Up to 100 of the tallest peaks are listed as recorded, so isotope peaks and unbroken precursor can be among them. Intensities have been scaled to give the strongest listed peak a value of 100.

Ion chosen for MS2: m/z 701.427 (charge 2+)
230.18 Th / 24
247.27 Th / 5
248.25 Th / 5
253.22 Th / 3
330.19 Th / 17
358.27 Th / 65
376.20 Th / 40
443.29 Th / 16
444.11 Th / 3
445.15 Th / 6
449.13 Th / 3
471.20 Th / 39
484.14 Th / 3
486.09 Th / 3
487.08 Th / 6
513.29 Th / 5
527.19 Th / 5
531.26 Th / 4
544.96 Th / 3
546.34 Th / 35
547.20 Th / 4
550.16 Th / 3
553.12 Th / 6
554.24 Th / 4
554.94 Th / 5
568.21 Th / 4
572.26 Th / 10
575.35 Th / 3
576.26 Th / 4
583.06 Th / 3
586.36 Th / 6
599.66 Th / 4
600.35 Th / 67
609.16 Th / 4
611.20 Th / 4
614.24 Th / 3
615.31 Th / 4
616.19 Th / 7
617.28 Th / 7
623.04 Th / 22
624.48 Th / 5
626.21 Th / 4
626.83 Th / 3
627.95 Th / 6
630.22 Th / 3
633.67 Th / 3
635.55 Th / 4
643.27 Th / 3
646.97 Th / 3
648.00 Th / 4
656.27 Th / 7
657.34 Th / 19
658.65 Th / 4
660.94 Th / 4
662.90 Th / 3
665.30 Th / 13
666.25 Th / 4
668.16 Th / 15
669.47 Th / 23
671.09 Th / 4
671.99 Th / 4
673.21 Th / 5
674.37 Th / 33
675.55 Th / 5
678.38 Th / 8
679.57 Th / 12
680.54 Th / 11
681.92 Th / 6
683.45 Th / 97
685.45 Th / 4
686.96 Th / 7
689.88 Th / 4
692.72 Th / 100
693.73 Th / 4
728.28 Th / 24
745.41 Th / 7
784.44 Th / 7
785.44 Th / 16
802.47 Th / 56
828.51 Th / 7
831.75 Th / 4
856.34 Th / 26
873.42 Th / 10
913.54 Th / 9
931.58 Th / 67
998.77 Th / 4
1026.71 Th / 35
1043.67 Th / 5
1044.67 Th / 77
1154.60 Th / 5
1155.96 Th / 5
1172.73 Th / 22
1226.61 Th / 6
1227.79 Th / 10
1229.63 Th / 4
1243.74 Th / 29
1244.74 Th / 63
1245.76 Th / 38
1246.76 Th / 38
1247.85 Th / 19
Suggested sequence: (+229.16)-QIEQQK(+42.01)K(+229.16)
Certainty: 99%
Competing matches: none
Mods: a TMT 6/10/11-plex tag on the N-terminus, acetylation on K6 and a TMT 6/10/11-plex tag on K7; Share of listed intensity explained: 51%; Bond coverage: 6 of 6; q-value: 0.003; Observed mass: 1400.839 Da
Fragment matches:
* 330.19 = a1
* 358.27 = b1
* 376.20 = y1
* 443.29 = a2
* 471.20 = b2
* 546.34 = y2
* 547.20 = y2 iso1
* 572.26 = a3
* 600.35 = b3
* 657.34 = y3-NH3
* 674.37 = y3
* 675.55 = y3 iso1
* 692.72 = precursor-H2O++
* 728.28 = b4
* 785.44 = y4-NH3
* 802.47 = y4
* 856.34 = b5
* 913.54 = y5-H2O
* 931.58 = y5
* 1026.71 = b6
* 1044.67 = y6

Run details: Taxon: Homo sapiens. Sample conditions: material: cells; health: high grade serous ovarian cancer; extract: acetyl-lysine peptide enrichment (acetylome); multiplexed conditions: cell line pairs (platinum-sensitive and resistant), carboplatin 8 h, 24 h or vehicle, plus bridge channel. Digestion: trypsin. Data were collected with CID fragmentation on Orbitrap Fusion. Fragments were measured at unit resolution, so match them within 0.5 m/z.